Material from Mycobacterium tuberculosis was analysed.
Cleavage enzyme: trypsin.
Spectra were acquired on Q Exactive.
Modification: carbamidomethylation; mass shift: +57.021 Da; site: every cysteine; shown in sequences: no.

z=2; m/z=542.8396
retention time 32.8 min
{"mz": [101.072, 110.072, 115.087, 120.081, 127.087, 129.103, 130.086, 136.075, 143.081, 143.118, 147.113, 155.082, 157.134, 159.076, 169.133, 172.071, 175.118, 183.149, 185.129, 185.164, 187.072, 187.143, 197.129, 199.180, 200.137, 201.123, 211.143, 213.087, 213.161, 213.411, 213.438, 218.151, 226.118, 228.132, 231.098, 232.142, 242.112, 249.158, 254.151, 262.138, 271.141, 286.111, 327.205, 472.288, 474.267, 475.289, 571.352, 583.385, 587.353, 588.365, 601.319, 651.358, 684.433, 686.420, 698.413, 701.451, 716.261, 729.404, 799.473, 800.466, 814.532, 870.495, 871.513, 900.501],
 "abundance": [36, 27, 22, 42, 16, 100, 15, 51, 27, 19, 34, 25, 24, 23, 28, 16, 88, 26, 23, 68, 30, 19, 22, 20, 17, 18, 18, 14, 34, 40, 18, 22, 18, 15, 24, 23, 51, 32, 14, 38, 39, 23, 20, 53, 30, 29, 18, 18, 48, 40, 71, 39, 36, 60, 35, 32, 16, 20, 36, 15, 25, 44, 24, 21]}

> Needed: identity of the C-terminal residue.
K, that is, lysine.

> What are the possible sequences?
AAQIILTGVAK
Estimated probability: 99%

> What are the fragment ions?
101.07 immonium Q; 115.09 a(2)+; 129.10 y(1)-H2O+; 130.09 y(1)-NH3+; 143.08 b(2)+; 147.11 y(1)+; 200.14 y(2)-H2O+; 201.12 y(2)-NH3+; 218.15 y(2)+; 271.14 b(3)+; 475.29 y(5)+; 571.35 y(6)-NH3+; 588.37 y(6)+; 684.43 y(7)-NH3+; 701.45 y(7)+; 814.53 y(8)+